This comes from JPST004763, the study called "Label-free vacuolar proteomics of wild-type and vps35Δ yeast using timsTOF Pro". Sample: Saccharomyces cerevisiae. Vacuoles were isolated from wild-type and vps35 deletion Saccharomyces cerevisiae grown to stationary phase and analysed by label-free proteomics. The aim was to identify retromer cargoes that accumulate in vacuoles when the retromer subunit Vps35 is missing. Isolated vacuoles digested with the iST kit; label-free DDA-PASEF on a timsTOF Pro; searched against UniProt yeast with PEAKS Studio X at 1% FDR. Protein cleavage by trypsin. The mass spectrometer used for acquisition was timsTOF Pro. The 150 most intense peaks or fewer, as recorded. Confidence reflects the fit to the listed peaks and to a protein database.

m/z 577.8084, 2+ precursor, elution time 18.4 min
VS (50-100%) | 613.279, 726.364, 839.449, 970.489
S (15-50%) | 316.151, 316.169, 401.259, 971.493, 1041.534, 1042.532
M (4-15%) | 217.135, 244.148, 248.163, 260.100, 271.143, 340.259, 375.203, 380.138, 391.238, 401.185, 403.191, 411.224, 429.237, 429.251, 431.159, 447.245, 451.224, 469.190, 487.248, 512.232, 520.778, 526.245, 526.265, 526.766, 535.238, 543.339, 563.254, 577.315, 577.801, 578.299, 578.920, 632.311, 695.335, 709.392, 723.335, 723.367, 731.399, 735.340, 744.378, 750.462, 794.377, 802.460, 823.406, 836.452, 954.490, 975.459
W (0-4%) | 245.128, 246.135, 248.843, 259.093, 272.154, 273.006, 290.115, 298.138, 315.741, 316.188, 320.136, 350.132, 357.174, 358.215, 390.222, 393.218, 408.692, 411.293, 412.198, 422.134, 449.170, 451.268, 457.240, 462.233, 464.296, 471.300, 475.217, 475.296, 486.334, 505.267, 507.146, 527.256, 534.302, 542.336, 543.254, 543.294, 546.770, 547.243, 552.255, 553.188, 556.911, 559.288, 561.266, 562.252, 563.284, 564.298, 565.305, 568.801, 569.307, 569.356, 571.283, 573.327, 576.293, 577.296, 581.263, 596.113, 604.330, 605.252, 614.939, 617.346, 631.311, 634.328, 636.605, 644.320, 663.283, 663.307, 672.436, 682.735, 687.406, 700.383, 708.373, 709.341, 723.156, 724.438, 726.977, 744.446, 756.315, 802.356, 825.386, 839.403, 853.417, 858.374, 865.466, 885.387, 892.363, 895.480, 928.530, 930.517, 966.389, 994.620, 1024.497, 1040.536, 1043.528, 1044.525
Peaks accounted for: y2 +TK at 248.16; y3 +Y at 411.22; y4 +D at 526.25; y5 +S at 613.28; y6 +L at 726.36; y7 +L at 839.45; y8 +M at 970.49; y9 +A at 1041.53; b3 +IAM at 316.17; b4 +L at 429.25; b5 +L at 542.34; y3-H2O at 393.22; y5-H2O++ at 298.14; y6-NH3 at 709.34; y9-NH3 at 1024.50; a4 at 401.26; precursor-H2O++ at 568.80; int LSD at 316.15; int MLL at 358.22; precursor-H2O++ iso1 at 569.31; y8 iso1 at 971.49; y9 iso1 at 1042.53; y9 iso2 at 1043.53
Assignment: IAMLLSDYTK (prob. 0.99)
Modified residues: none
Molecular formula: C52H87N11O16S
Monoisotopic mass: 1153.6053 Da
Precursor error: -2.6 ppm
Share of listed intensity explained: 54%
Backbone bonds with an ion: 8 of 9
Source protein: Chromatin structure-remodeling complex protein RSC3 (RSC3, Q06639)
Organism: Saccharomyces cerevisiae
Neutral mass: 1153.602 Da
Order not fixed by the main ion series: T9-K10